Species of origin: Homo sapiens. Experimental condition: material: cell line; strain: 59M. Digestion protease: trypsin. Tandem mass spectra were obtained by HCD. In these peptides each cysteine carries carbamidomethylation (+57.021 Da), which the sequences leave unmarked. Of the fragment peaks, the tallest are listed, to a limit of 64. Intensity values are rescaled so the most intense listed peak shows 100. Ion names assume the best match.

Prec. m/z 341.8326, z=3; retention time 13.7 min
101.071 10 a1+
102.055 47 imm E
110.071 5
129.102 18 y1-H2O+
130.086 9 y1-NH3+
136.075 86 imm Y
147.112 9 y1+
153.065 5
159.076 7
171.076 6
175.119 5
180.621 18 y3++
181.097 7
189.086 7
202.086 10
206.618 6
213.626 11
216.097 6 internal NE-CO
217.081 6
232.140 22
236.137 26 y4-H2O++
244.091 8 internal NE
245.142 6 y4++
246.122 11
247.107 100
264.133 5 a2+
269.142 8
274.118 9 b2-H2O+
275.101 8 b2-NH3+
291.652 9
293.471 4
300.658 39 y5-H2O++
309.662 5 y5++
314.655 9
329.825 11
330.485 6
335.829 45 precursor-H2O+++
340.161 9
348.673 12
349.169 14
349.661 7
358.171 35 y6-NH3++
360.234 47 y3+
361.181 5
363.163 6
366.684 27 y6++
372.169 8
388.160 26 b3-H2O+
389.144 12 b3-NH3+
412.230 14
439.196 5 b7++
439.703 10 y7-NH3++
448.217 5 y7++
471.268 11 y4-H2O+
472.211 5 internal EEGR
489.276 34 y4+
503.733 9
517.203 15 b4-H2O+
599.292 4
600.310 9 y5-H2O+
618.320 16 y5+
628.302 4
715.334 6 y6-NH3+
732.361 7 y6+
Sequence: QYNEEGRK
Est. probability: 0.99
Not ruled out: nothing close
PTMs: none
Theoretical neutral mass: 1022.4781 Da
Mass error: -2.1 ppm
Protein match: Heterogeneous nuclear ribonucleoprotein U-like protein 1 (HNRNPUL1, Q9BUJ2)
Location: 593-600
Taxon: Homo sapiens
Measured neutral mass: 1022.476 Da